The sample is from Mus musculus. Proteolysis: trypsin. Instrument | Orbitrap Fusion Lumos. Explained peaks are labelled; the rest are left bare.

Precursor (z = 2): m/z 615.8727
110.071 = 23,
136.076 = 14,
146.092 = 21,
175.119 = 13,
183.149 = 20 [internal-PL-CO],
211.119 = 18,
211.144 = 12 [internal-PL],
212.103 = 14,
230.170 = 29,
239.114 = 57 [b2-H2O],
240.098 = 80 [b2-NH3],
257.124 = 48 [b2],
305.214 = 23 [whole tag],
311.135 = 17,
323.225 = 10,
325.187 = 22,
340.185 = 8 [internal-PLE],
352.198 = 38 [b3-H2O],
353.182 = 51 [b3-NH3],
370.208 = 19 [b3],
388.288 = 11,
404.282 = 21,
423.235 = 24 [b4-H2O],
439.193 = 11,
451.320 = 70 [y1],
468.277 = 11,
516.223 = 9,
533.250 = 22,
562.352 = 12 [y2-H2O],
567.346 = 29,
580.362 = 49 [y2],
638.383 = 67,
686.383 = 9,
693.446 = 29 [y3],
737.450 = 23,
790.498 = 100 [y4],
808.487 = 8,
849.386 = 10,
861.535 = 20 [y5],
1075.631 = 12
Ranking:
- QQLAPLEK(tmtpro)	99%
Calculated monoisotopic mass: 1229.7304 Da; Protein's organism: Mus musculus; Measured neutral mass: 1229.731 Da; Order taken from the database: none